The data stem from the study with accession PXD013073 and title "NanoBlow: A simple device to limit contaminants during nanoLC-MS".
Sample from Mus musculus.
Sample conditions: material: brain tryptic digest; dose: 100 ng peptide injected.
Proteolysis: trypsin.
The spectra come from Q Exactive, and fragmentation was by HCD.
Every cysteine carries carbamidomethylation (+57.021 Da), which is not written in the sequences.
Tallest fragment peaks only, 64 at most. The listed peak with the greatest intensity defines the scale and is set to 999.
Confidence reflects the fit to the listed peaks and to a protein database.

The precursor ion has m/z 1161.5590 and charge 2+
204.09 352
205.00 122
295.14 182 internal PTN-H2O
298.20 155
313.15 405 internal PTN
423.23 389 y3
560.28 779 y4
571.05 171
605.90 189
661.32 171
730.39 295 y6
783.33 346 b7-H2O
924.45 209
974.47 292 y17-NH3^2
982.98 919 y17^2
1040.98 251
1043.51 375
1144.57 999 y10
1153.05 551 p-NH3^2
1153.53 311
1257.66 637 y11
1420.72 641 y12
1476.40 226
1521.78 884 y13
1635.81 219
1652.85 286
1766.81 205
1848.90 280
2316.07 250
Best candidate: ELDPTNMTYITNQAAVHFEK - 90%
Modified residues: none
Calculated monoisotopic mass: 2321.0998 Da
Precursor mass error: +1.6 ppm
Bond coverage: 8 of 19
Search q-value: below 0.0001
Protein: Stress-induced-phosphoprotein 1 (Stip1, Q60864)
Residues: 253-272
Protein's organism: Mus musculus
Neutral mass: 2321.103 Da
Order not shown by the fragments: E1-D3, P4-M7, T11-A14, A15-V16, F18-K20